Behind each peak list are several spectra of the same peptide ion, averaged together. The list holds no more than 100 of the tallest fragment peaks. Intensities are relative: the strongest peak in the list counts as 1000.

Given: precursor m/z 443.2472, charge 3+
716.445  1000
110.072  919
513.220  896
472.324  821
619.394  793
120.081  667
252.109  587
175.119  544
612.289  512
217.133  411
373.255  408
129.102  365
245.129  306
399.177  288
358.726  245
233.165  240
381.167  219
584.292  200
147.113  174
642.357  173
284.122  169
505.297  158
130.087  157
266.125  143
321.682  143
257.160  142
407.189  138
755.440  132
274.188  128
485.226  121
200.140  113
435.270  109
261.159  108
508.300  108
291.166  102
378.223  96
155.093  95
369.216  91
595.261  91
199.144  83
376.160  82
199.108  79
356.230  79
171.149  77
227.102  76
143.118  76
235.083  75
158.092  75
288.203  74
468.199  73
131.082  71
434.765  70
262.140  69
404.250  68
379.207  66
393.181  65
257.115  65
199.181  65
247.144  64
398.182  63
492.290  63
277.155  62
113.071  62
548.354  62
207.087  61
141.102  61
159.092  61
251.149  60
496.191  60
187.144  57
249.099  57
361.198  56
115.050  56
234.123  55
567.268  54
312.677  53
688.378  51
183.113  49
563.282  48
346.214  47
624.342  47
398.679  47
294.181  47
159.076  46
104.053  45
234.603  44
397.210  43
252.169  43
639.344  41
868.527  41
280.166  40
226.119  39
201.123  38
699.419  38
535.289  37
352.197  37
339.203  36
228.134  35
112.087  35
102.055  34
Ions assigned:
m/z 175.119: y_1
m/z 274.188: y_2
m/z 373.255: y_3
m/z 472.324: y_4
m/z 619.394: y_5
m/z 716.445: y_6
m/z 358.726: y_6^2
m/z 252.109: b_2
m/z 399.177: b_3
m/z 513.220: b_4
m/z 257.115: b_4^2
m/z 612.289: b_5
m/z 158.092: y_1-17
m/z 257.160: y_2-17
m/z 356.230: y_3-17
m/z 699.419: y_6-17
m/z 235.083: b_2-17
m/z 381.167: b_3-18
m/z 496.191: b_4-17
m/z 595.261: b_5-17
m/z 485.226: a_4
m/z 584.292: a_5
m/z 171.149: int VV-28
m/z 199.144: int VV
m/z 217.133: int PF-28
m/z 245.129: int PF
m/z 247.144: int FV
m/z 346.214: int FVV
m/z 376.160: int NFN
m/z 110.072: imm. H
m/z 112.087: imm. R-17
m/z 120.081: imm. F
Proposed sequence: HNFNVPFVVVR - secure, 99%
Elemental formula: C63H94N18O14
Matched intensity: 65%
Bonds covered: 9 of 10
Protein match: 5'-methylthioadenosine/S-adenosylhomocysteine nucleosidase (mtnN, P0AF12)
Protein positions: 183-193

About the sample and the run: Organism of origin: Escherichia coli. How were the ions fragmented? By HCD.